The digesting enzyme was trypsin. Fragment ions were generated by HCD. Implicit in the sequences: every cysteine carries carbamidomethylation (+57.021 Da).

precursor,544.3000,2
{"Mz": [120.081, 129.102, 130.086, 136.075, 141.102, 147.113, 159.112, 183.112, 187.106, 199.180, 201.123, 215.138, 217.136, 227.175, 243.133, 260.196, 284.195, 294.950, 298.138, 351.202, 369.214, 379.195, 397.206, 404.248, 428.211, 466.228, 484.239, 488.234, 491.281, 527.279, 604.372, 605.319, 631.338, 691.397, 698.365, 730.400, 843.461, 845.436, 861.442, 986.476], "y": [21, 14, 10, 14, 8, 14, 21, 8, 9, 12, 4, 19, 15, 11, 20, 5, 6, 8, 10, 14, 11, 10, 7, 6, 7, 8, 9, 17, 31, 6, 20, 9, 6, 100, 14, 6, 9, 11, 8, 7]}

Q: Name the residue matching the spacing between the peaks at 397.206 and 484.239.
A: The spacing of 87.033 matches serine (S), whose residue mass is 87.032.

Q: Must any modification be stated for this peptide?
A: Yes, it is modified: cyclisation to pyroglutamate on the N-terminus.

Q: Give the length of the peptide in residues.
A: Length: 11 residues.

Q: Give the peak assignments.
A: y1 147.113, y4 404.248, y5 491.281, y6 604.372, y7 691.397, b3 298.138, b4 397.206, b5 484.239, y1-18 129.102, y1-17 130.086, b4-18 379.195, b5-18 466.228, a2 183.112, a4 369.214, int(VS-28) 159.112, int(VS) 187.106, int(SI) 201.123

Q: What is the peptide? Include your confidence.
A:
#1 [-17.0265]-QVSVSISSAVK (confidence 99%)

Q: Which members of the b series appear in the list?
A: b3, b4 and b5.

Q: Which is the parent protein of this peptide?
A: G-protein coupled receptor 183 (GPR183, P32249), residues 326 to 336.

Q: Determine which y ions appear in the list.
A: y1, y4, y5, y6 and y7.